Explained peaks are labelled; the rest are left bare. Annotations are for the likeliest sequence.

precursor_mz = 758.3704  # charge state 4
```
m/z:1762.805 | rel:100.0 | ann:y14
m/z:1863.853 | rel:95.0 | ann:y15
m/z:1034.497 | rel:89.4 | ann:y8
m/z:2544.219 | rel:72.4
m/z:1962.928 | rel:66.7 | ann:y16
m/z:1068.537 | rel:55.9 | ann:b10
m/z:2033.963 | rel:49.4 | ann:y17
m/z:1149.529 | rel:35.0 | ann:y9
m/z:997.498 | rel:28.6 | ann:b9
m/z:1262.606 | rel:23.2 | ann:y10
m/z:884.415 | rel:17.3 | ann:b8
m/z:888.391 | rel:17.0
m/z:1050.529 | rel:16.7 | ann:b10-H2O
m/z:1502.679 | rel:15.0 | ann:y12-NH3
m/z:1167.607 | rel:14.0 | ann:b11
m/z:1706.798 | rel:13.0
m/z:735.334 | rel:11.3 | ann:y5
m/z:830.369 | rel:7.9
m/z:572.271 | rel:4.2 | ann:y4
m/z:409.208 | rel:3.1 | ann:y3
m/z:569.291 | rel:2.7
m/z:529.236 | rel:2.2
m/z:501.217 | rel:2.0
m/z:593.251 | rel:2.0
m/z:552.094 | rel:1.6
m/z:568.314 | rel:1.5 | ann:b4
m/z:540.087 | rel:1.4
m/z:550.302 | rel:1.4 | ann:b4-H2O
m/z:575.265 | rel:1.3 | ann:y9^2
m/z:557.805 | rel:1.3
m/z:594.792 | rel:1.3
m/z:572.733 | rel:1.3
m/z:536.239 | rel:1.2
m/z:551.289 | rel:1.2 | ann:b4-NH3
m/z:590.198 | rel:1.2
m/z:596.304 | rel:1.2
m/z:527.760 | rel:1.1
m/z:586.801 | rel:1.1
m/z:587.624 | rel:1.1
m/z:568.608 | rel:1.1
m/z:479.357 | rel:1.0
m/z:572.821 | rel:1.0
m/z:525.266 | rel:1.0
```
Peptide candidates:
  KYYLGSDGLAVTGWQEIDGNKYYFDK | fairly high
Mass error: +2.6 ppm
Matched intensity: 82%
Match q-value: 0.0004
Precursor neutral mass: 3029.452 Da
Stretches of unproven order: K1-L4, G5-G8, G13-E16, G19-K21, F24-K26

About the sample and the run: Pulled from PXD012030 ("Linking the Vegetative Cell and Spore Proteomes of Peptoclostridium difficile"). Taxonomy: Clostridioides difficile 630. The study compares the proteomes of Peptoclostridium difficile vegetative cells and spores. 15N-labelled vegetative cells are mixed with unlabelled spores for relative quantification of proteins shared or specific to each cell form. The sample: strain: 630; method: 15N metabolic labelling; ZIC-HILIC fractionation; nanoLC FT-ICR MS/MS. Enzyme: trypsin.